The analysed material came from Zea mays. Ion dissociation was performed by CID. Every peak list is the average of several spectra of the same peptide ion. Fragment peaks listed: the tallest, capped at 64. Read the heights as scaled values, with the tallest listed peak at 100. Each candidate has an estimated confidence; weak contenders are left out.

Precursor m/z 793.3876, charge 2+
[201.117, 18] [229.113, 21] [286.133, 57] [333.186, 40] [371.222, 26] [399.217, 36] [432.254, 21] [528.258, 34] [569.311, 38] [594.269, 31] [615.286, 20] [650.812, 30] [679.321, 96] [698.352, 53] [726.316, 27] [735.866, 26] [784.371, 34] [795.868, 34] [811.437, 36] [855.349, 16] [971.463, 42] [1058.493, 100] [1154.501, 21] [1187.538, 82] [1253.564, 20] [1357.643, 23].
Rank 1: DLGLESC[Carbamidomethyl]IEHVWK [99%]
Modifications: carbamidomethylation on C7
Identified fragments:
[201.117, 18](unknown) [229.113, 21](b2) [286.133, 57](b3) [333.186, 40](y2) [371.222, 26](a4) [399.217, 36](b4) [432.254, 21](y3) [528.258, 34](b5) [569.311, 38](y4) [594.269, 31](y9^2) [615.286, 20](b6) [650.812, 30](y10^2) [679.321, 96](y11^2) [698.352, 53](y5) [726.316, 27](unknown) [735.866, 26](y12^2) [784.371, 34](precursor-18^2) [795.868, 34](unknown) [811.437, 36](y6) [855.349, 16](unknown) [971.463, 42](y7) [1058.493, 100](y8) [1154.501, 21](b10) [1187.538, 82](y9) [1253.564, 20](b11) [1357.643, 23](y11).